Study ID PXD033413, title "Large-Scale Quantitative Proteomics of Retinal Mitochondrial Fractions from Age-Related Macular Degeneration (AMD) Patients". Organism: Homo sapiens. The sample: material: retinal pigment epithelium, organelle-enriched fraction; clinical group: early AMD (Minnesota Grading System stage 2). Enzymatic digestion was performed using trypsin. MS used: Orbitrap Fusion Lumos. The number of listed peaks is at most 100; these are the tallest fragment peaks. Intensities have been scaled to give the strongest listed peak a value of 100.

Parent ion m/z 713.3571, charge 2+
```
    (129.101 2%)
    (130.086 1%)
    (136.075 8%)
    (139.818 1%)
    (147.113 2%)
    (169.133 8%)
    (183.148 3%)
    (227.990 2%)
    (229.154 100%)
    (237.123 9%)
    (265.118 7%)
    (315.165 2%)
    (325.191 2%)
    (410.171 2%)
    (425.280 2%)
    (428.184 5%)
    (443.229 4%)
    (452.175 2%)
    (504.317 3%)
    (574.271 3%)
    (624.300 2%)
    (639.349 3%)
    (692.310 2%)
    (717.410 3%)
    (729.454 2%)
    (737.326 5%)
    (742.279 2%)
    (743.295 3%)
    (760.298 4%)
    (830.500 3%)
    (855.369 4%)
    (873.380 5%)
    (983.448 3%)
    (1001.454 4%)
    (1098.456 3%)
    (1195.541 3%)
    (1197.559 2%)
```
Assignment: TYYMSGGLQPVPI, very strong, 99%
Monoisotopic mass: 1424.7010 Da
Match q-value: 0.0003
Observed mass: 1424.700 Da
Peptide ends: one end was not made by the enzyme
Peak labels:
- 136.075: immonium Y
- 229.154: y2+
- 237.123: a2+
- 265.118: b2+
- 315.165: internal SGGL
- 410.171: b3-H2O+
- 425.280: y4+
- 428.184: b3+
- 742.279: b7-H2O+
- 760.298: b7+
- 855.369: b8-H2O+
- 873.380: b8+
- 1001.454: b9+
- 1197.559: b11+